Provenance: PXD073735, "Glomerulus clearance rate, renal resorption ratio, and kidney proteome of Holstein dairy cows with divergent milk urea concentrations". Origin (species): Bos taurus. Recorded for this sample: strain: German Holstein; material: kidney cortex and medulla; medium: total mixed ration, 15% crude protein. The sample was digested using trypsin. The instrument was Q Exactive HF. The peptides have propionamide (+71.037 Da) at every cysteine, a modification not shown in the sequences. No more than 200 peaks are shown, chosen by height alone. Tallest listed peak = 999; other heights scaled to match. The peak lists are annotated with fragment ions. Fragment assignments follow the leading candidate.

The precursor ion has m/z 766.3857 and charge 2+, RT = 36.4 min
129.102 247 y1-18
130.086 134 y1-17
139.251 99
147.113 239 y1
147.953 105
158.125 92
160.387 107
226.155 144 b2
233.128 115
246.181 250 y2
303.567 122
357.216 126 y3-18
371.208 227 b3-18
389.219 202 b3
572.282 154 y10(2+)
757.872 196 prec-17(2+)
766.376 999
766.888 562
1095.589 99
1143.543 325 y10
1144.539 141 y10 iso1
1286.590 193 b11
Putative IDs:
- KPYPDDENVVEVK | 90%
Modifications: none | Elemental formula: C68H106N16O24 | Theoretical neutral mass: 1530.7566 Da | Explained intensity: 53% | Backbone bonds with an ion: 4 of 12 | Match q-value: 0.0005 | Source protein: Aminopeptidase (NPEPPS, E1BP91) | Location: 224-236 | Taxon: Bos taurus